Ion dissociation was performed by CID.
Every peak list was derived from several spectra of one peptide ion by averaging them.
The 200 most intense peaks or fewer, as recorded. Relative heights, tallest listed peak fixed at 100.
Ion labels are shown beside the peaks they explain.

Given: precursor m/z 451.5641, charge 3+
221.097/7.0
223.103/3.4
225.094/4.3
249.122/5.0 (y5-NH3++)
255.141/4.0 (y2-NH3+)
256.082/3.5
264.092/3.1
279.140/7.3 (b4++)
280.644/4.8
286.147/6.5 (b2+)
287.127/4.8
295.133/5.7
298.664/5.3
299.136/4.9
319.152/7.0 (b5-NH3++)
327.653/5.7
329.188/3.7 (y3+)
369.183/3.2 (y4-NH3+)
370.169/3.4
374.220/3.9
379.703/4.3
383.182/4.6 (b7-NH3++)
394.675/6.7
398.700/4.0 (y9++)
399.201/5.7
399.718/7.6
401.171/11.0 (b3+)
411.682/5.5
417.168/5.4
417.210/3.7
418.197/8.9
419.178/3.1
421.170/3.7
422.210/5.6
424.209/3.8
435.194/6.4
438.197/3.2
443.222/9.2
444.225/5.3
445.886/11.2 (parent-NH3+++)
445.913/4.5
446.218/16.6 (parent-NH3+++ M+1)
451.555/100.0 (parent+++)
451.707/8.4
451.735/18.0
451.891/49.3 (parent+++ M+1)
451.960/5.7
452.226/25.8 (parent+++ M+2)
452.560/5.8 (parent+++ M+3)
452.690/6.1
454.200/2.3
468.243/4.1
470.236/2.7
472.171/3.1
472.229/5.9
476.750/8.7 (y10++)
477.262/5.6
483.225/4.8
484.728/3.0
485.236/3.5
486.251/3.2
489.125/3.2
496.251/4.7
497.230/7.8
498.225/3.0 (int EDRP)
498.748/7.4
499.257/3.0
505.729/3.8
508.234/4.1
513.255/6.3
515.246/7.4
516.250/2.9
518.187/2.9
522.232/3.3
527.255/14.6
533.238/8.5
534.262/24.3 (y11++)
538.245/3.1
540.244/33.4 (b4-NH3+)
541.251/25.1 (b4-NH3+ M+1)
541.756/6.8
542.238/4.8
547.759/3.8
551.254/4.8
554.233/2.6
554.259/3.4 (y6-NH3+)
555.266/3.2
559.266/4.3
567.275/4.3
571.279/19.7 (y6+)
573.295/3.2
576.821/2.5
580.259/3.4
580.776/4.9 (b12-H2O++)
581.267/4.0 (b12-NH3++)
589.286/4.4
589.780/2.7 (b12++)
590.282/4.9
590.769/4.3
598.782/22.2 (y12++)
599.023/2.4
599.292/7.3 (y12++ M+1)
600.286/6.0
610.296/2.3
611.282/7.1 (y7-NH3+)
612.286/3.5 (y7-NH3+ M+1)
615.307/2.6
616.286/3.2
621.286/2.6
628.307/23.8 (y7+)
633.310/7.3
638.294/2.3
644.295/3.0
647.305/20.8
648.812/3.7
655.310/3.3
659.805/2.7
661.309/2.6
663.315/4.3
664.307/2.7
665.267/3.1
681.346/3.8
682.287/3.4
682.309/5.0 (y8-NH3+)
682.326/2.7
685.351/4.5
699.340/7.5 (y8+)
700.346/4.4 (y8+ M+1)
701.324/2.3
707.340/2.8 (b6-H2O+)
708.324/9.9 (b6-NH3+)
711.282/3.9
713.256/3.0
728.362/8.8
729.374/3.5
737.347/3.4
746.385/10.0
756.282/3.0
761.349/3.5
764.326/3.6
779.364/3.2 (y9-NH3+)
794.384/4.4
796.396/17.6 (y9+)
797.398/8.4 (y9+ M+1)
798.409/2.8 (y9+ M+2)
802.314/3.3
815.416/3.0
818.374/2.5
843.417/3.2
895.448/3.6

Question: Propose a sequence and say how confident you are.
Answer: REDRPAGGQGGPR
Probability correct: 99%
Not ruled out: none found

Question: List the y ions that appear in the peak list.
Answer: y3, y6, y7, y8, y9, y10, y11 and y12.

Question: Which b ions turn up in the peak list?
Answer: b2, b3, b4 and b12.

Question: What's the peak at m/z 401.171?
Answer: At m/z 401.171 the ion is b3+, which denotes the first 3 residues (RED), charge 1+.